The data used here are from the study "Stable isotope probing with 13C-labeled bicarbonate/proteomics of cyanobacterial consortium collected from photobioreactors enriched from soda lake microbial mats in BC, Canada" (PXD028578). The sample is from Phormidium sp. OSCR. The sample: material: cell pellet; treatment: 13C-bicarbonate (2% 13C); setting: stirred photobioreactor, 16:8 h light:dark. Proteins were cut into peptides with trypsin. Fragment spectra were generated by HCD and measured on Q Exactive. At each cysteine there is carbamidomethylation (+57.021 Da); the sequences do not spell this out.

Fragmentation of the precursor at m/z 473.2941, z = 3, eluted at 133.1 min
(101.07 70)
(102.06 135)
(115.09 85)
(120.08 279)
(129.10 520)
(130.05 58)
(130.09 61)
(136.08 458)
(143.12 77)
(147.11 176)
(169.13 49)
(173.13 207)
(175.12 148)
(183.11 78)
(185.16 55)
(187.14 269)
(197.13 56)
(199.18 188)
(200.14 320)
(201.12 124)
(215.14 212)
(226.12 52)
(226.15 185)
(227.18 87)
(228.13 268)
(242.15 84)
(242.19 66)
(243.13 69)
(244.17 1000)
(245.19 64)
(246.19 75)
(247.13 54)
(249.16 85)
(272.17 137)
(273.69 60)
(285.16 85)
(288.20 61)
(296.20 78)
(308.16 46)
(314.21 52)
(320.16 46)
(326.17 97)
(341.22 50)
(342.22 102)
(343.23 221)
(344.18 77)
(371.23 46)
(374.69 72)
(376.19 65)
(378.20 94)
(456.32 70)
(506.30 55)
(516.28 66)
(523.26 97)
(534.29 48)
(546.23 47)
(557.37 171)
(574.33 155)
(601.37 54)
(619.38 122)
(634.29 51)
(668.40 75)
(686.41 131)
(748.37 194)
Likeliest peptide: LKTLYLETIVPK, probability 99%
PTMs: none
Calculated monoisotopic mass: 1416.8592 Da
Mass error: +0.9 ppm
Matched intensity: 46%
Residues the ladder does not order: L1-K2, T8-V10
Peaks accounted for: 147.11 -> y1; 244.17 -> y2; 557.37 -> y5; 686.41 -> y6; 242.19 -> b2; 343.23 -> b3; 456.32 -> b4; 619.38 -> b5; 129.10 -> y1-H2O; 130.09 -> y1-NH3; 226.15 -> y2-H2O; 668.40 -> y6-H2O; 601.37 -> b5-H2O; 296.20 -> internal TIV-H2O; 314.21 -> internal TIV; 326.17 -> internal LET-H2O; 344.18 -> internal LET; 378.20 -> internal TLY; 506.30 -> internal KTLY; 102.06 -> Imm-E; 136.08 -> Imm-Y